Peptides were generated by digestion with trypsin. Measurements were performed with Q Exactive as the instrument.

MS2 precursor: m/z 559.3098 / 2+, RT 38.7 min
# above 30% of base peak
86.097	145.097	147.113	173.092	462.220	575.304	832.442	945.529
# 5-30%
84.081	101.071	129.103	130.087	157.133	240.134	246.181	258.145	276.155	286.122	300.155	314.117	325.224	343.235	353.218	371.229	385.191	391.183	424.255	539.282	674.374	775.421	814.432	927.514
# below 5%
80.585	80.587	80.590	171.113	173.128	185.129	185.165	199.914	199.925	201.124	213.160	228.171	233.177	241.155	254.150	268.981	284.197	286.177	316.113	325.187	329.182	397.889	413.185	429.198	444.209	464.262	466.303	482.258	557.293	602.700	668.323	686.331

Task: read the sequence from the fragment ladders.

The precursor sits at m/z 559.3098 with charge 2+, so the neutral mass is 1116.605 Da.

y ions read from the C-terminal end; the starting point is water plus a proton (19.018):
y1 147.113: +128.095 = K
y2 276.155: +129.042 = E
y3 391.183: +115.028 = D
y4 462.220: +71.037 = A
y5 575.304: +113.084 = L/I
y6 674.374: +99.070 = V
y7 775.421: +101.047 = T
y8 832.442: +57.021 = G
y9 945.529: +113.087 = L/I
Last y ion to whole peptide (MH+): 172.08 = a mass that would fit A + T

b series read N-terminus first; origin at a proton (1.007):
b2 173.092: +172.085 = a mass that would fit A + T
b3 286.177: +113.085 = L/I

Putting the steps together: (172.085 Da)LGTVLADEK. This is not a full sequence. L = Leu or Ile.

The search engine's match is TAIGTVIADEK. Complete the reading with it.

TA accounts for the 172.085 gap (calc. 172.085).
Whole peptide: calculated 1116.603 Da, measured 1116.605.

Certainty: 99%
Matched peaks: 84.08 [K-NH3 immonium], 86.10 [L/I immonium], 129.10 [y1-H2O], 130.09 [y1-NH3], 145.10 [a2], 147.11 [y1], 157.13 [internal AI-CO], 171.11 [internal IG], 173.09 [b2], 173.13 [internal TV-CO], 185.13 [internal AI], 185.17 [internal VI-CO], 201.12 [internal TV], 213.16 [internal VI], 258.15 [y2-H2O], 276.16 [y2], 284.20 [internal VIA], 286.18 [b3], 300.16 [internal IAD], 316.11 [internal ADE], 325.19 [b4-H2O], 371.23 [internal IGTV], 391.18 [y3], 429.20 [internal IADE], 444.21 [y4-H2O], 462.22 [y4], 464.26 [y9-H2O++], 557.29 [y5-H2O], 575.30 [y5], 674.37 [y6], 775.42 [y7], 814.43 [y8-H2O], 832.44 [y8], 927.51 [y9-H2O], 945.53 [y9]